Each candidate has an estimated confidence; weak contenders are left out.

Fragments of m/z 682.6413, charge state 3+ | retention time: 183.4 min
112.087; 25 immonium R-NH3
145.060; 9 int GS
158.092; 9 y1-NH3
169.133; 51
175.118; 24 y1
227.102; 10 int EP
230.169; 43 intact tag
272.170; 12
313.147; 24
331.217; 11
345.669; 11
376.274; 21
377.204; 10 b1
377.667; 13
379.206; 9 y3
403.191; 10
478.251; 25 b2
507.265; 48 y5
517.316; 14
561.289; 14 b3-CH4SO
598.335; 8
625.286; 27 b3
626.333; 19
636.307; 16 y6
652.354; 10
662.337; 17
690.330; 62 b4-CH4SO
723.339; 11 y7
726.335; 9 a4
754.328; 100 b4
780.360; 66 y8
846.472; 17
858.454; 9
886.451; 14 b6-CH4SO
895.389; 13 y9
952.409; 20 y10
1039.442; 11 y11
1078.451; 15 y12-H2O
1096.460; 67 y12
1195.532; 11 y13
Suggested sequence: [TMT6plex]-M[Oxidation]TM[Oxidation]EPVGSGDGSEGAGFR (0.99)
Error: -0.6 ppm; Share of listed intensity explained: 73%; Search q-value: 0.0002; Protein match: Radial spoke protein 10 (CHLRE_16g690450v5, A0A2K3CU78); Order not fixed by the main ion series: G14-A15, G16-F17

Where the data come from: Taxonomy: Chlamydomonas reinhardtii. Conditions of this sample: method: TMT 6-plex, Q Exactive Plus. Cleaved with trypsin. Peptide fragmentation: HCD.